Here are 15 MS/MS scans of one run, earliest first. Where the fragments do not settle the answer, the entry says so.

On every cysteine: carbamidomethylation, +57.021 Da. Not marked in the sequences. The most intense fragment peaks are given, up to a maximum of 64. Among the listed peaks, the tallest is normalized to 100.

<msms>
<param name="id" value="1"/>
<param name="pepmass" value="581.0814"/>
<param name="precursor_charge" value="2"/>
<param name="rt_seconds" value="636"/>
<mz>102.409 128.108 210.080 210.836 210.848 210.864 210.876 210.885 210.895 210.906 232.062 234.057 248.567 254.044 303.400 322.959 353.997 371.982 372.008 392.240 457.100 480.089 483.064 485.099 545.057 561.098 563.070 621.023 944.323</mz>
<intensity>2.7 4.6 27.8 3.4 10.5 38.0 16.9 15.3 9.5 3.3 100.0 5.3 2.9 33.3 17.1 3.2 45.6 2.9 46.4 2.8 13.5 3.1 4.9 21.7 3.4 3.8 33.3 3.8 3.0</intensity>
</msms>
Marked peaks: no ion series assigned
Peptide matches: no peptide assigned

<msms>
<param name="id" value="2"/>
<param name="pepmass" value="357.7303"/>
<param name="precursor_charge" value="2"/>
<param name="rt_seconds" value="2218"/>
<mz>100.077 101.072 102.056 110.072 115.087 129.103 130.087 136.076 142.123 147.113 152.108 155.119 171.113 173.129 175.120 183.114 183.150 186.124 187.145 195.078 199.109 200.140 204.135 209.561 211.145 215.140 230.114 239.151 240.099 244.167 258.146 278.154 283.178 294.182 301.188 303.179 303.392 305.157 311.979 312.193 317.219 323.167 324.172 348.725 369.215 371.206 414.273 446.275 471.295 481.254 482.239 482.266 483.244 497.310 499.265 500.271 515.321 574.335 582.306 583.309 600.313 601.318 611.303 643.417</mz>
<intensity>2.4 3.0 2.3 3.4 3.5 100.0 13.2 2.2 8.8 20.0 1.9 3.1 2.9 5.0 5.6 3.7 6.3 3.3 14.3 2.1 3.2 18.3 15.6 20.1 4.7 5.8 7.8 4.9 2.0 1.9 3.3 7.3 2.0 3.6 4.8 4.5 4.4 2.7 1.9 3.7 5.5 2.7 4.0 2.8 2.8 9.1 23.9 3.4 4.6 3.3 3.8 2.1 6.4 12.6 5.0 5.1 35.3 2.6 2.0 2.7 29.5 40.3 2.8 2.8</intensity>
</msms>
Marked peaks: 147.113 y1+ +K | 204.135 y2+ +G | 317.219 y3+ +L | 414.273 y4+ +P | 515.321 y5+ +T | 643.417 y6+ +K | 200.140 b2+ +AK | 301.188 b3+ +T | 129.103 y1-H2O+ | 130.087 y1-NH3+ | 186.124 y2-H2O+ | 497.310 y5-H2O+ | 183.114 b2-NH3+ | 283.178 b3-H2O+ | 348.725 precursor-H2O++ | 294.182 int TPL-H2O | 312.193 int TPL | 369.215 int TPLG
Peptide matches:
#1 AKTPLGK: 98%

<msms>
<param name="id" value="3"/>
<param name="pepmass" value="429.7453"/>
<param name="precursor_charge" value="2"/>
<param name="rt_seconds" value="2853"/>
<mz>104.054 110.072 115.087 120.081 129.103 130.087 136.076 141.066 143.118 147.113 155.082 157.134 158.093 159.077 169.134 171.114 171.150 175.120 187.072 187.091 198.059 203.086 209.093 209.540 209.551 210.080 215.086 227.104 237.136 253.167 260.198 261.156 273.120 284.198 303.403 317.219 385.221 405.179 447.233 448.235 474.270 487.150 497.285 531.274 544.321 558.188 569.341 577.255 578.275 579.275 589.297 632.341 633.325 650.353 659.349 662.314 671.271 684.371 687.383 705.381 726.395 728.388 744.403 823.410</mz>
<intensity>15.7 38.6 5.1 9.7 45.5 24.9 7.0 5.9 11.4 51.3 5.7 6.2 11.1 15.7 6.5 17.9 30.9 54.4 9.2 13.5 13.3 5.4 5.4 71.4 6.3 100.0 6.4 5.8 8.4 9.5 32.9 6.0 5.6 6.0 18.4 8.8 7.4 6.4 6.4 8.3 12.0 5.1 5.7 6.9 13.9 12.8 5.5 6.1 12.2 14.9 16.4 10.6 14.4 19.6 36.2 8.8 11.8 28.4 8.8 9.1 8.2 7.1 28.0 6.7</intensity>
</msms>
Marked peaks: 175.120 y1+ +R | 474.270 y4+ +LAD | 589.297 y5+ +D | 385.221 b3+ +LRD | 569.341 b5+ +LA | 684.371 b6+ +D | 158.093 y1-NH3+ | 273.120 y2-NH3+ | 253.167 b2-NH3+
Peptide matches:
#1 LRDLADR: 50%

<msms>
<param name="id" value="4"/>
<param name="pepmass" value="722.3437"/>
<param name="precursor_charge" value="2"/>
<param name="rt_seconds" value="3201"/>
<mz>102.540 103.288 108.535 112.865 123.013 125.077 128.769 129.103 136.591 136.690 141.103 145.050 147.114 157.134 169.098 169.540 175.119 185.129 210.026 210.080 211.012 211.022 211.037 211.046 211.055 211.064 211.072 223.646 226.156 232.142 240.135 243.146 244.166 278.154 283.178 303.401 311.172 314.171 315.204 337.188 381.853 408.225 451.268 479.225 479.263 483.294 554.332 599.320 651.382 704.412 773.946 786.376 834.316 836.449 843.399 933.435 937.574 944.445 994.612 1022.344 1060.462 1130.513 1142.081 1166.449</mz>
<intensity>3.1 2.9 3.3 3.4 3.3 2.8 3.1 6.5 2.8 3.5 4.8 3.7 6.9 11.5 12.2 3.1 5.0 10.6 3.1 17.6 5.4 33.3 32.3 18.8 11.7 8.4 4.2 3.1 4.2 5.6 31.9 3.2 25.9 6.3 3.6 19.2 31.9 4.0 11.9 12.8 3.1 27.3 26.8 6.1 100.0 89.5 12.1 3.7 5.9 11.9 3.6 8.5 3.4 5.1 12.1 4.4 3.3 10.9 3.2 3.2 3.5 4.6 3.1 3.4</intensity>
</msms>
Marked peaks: 175.119 y1+ +R | 786.376 y6+ | 843.399 y7+ +G | 944.445 y8+ +T | 1130.513 y10+ +AD | 185.129 b2+ +AL | 314.171 b3+ +E | 157.134 a2+
Peptide matches:
#1 ALEADTGPEQEQR: 85%

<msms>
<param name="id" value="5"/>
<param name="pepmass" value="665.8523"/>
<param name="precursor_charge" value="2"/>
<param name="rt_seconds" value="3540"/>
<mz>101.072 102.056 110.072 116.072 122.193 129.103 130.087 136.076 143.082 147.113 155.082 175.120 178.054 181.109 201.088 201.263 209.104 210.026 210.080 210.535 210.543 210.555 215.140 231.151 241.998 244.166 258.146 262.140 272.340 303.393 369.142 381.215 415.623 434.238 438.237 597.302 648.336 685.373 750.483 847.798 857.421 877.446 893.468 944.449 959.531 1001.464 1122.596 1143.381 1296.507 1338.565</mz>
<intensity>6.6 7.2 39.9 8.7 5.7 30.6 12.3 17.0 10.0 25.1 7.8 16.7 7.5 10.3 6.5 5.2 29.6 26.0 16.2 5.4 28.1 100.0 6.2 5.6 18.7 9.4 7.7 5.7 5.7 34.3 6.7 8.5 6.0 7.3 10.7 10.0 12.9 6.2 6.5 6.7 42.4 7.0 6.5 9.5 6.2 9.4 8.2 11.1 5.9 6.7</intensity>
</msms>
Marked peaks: no ion series assigned
Peptide matches: no peptide assigned

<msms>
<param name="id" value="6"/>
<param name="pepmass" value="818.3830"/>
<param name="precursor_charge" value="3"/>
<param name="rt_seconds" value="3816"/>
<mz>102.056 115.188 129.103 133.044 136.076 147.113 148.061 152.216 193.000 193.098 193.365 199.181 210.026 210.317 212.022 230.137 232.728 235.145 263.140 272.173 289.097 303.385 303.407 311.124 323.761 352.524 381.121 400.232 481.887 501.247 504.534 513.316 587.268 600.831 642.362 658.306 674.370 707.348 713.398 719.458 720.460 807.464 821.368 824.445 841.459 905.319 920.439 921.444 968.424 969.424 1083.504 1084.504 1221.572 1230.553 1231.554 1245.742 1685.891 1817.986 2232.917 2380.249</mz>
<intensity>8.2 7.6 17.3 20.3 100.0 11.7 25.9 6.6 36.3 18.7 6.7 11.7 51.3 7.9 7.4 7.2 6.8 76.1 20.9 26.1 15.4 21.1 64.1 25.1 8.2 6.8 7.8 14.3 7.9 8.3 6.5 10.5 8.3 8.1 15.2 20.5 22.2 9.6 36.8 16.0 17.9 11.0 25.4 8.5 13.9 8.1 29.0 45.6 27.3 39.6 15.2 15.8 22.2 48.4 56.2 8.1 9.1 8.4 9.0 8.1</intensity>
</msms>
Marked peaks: no ion series assigned
Peptide matches: none found

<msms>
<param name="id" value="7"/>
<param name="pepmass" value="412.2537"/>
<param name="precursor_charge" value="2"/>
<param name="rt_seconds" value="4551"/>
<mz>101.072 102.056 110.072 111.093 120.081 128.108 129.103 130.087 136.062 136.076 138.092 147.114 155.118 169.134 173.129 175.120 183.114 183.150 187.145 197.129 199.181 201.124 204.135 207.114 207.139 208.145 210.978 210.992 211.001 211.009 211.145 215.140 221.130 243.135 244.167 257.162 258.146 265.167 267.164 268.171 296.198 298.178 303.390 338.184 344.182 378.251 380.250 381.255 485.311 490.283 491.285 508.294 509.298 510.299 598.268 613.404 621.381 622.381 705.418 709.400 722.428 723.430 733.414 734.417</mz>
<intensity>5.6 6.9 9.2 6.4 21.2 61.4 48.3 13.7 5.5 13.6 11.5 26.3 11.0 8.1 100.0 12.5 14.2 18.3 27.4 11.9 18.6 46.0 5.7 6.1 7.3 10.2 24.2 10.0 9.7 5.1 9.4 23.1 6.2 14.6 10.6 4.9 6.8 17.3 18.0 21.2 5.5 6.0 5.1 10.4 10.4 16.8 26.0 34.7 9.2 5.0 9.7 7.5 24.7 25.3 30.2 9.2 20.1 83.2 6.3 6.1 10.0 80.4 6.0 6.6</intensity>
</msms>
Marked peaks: no ion series assigned
Peptide matches: unknown

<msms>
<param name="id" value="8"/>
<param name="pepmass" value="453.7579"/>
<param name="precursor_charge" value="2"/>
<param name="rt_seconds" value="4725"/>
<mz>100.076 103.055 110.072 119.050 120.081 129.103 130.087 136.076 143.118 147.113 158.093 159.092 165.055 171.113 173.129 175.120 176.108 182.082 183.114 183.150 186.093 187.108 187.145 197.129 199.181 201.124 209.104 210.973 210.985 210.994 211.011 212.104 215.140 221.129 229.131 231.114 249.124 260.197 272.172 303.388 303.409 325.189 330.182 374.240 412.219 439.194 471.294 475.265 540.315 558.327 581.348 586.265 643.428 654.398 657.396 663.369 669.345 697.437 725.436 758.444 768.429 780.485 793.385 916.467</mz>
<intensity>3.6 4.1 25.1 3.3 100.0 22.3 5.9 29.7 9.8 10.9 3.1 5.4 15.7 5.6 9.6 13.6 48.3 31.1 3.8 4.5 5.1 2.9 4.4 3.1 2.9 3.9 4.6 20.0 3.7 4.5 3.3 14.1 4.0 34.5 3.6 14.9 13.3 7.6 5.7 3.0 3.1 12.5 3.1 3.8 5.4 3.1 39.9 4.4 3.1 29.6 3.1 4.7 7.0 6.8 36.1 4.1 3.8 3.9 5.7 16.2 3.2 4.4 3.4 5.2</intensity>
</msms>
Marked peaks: 147.113 y1+ +K | 260.197 y2+ +L | 374.240 y3+ +N | 471.294 y4+ +P | 558.327 y5+ +S | 657.396 y6+ +V | 758.444 y7+ +T | 249.124 b2+ +FT | 129.103 y1-H2O+ | 130.087 y1-NH3+ | 540.315 y5-H2O+ | 231.114 b2-H2O+ | 330.182 b3-H2O+ | 221.129 a2+ | 173.129 int TV-CO | 183.114 int TV-H2O | 187.108 int VS | 201.124 int TV | 212.104 int PN | 325.189 int PNL | 412.219 int SPNL | 120.081 imm(F)
Peptide matches:
#1 FTVSPNLK via the M+1 peak: 90%
Likely also present: HATEFLANEMGHSVNR (4+, m/z 453.97): 175.120 y1+ | 209.104 b2+ | 439.194 b4+ | 475.265 y4+ | 586.265 b5+ | 669.345 y6+

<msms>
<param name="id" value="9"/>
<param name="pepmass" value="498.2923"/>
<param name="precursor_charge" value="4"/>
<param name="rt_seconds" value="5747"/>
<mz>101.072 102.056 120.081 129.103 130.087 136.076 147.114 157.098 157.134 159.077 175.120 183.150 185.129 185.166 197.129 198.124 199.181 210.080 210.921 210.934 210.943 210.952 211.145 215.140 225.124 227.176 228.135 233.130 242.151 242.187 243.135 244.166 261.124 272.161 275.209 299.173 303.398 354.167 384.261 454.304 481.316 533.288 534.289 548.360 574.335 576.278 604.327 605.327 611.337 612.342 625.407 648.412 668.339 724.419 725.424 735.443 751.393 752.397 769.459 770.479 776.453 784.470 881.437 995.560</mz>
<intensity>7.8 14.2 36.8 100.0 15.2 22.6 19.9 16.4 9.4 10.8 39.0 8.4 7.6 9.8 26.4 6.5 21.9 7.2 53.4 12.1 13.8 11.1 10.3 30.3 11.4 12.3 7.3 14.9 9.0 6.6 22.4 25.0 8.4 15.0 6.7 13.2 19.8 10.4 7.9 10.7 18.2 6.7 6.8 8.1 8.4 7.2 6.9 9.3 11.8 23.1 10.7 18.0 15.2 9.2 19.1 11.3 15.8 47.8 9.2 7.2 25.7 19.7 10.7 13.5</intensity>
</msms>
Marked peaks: 147.114 y1+ +K | 275.209 y2+ +K | 648.412 y5+ +PYL | 735.443 y6+ +S | 995.560 y8+ +PY | 242.187 b2+ +LK | 384.261 b4+ +AA | 625.407 b6+ +IQ | 129.103 y1-H2O+ | 130.087 y1-NH3+ | 101.072 imm(Q) | 102.056 imm(E) | 136.076 imm(Y)
Peptide matches:
#1 LKAAIQIQEPYSPYLKK: 90%

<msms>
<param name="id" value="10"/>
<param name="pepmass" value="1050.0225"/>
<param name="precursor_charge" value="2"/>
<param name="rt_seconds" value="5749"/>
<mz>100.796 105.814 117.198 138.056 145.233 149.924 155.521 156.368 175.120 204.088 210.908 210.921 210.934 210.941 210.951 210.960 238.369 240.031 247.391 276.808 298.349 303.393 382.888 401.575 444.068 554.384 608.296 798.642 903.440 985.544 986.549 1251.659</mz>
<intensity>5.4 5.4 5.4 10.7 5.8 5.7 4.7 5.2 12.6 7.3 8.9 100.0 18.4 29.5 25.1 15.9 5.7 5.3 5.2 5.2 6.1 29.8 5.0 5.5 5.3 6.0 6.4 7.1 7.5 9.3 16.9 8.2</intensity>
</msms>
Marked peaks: no ion series assigned
Peptide matches: not identified

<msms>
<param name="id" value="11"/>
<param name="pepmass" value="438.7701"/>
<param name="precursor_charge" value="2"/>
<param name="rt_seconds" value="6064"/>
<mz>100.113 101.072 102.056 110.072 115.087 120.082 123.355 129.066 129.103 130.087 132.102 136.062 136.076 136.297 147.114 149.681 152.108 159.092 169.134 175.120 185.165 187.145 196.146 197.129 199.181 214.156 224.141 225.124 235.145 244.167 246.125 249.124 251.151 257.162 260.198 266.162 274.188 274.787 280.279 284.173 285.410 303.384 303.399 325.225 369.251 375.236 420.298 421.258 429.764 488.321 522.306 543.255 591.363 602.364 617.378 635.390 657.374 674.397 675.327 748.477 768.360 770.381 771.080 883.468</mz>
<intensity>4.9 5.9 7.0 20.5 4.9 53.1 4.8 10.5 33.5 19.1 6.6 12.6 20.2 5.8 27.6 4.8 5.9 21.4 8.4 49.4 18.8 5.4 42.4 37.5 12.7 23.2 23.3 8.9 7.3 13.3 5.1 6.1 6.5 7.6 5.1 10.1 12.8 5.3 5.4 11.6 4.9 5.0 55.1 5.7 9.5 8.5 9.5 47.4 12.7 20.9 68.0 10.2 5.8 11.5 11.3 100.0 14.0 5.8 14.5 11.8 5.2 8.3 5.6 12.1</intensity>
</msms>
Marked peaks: 175.120 y1+ +R | 274.188 y2+ +V | 421.258 y3+ +F | 522.306 y4+ +T | 635.390 y5+ +L | 748.477 y6+ +L | 257.162 y2-NH3+ | 617.378 y5-H2O+ | 224.141 b2-H2O+ | 225.124 b2-NH3+ | 101.072 a1+ | 214.156 a2+ | 429.764 precursor-H2O++ | 249.124 int TF | 120.082 imm(F)
Peptide matches:
#1 QLLTFVR: 99%

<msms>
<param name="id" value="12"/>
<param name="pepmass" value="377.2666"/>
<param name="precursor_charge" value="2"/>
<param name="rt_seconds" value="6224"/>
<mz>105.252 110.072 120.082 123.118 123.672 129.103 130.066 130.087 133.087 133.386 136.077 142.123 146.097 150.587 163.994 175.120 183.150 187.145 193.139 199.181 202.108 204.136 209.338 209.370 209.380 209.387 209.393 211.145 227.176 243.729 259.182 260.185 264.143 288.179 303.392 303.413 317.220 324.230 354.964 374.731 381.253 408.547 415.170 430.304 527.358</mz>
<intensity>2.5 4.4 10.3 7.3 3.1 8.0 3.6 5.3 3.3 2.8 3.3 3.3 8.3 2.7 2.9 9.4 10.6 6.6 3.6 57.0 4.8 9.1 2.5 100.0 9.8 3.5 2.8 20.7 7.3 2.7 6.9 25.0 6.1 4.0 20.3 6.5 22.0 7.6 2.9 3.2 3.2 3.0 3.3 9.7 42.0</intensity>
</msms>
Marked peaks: 204.136 y2+ +GK | 317.220 y3+ +L | 430.304 y4+ +L | 527.358 y5+ +P | 227.176 b2+ +LI | 324.230 b3+ +P | 129.103 y1-H2O+ | 130.087 y1-NH3+ | 199.181 a2+ | 381.253 int PLLG
Peptide matches:
#1 LIPLLGK: 55%

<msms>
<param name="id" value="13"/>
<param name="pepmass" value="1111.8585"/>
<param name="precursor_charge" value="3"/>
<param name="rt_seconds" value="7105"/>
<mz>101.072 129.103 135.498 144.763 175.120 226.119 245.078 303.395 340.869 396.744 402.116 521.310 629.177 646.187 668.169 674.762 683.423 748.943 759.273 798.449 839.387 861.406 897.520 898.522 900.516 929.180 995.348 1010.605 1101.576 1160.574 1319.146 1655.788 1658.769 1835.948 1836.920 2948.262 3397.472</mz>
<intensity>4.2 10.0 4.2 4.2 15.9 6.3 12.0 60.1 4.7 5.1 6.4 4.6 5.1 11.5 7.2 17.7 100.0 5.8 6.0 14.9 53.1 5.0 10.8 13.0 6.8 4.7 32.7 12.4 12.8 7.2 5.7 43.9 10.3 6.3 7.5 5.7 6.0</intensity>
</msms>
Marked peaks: no ion series assigned
Peptide matches: no confident match

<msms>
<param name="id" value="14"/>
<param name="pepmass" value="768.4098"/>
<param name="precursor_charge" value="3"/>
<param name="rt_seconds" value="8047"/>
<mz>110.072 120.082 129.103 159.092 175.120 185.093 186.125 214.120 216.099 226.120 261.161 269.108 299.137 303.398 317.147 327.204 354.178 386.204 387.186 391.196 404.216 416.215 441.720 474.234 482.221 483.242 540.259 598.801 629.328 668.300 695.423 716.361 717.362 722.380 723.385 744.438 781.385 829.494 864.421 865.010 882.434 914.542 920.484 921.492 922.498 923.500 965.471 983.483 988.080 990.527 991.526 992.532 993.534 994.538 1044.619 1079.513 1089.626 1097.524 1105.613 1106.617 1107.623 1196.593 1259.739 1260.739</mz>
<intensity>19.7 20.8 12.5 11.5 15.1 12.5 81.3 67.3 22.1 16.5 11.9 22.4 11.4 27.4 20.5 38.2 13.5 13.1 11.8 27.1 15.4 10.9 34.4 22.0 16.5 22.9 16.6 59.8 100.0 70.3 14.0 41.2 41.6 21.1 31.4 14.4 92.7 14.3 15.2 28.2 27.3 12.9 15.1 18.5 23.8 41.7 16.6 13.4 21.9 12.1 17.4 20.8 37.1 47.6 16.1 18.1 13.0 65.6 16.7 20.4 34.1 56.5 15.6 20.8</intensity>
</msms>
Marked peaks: no ion series assigned
Peptide matches: unidentified

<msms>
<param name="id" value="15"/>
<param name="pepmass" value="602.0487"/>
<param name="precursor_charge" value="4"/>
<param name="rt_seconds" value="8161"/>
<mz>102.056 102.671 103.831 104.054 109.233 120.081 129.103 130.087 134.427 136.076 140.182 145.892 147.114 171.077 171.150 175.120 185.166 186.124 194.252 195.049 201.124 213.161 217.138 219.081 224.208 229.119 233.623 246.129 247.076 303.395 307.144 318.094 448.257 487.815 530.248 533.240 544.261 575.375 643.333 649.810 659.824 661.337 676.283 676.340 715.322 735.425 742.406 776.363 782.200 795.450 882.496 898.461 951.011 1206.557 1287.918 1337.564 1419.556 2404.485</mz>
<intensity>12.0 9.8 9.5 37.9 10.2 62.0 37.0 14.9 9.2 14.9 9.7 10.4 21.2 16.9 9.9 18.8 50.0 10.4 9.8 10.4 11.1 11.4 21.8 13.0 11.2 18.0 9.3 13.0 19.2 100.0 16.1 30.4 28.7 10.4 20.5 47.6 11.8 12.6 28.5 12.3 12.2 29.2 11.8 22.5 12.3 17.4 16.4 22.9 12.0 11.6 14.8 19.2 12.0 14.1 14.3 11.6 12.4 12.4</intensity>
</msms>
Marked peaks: 147.114 y1+ +K | 307.144 y2+ +C | 533.240 y4+ +PE | 661.337 y5+ +K | 776.363 y6+ +D | 659.824 y11++ | 213.161 b2+ +LV | 530.248 b5+ +SDD | 643.333 b6+ +L | 742.406 b7+ +V | 129.103 y1-H2O+ | 130.087 y1-NH3+ | 185.166 a2+ | 318.094 int SDD | 102.056 imm(E) | 104.054 imm(M)
Peptide matches:
#1 LVSDDLVVDMIDSNLDKPECK: 99%

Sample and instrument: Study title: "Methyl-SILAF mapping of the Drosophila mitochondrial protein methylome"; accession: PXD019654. The sample derives from Drosophila melanogaster. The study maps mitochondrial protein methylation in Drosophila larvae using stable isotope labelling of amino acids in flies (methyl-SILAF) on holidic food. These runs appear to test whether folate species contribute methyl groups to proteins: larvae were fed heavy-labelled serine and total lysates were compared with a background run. Larvae grown on holidic food with light or isotope-labelled serine; total larval proteins reduced, alkylated, trypsin-digested, desalted on C18; LC-MS/MS on Q Exactive HF. Peptides were generated by digestion with trypsin. The spectra were recorded with HCD fragmentation.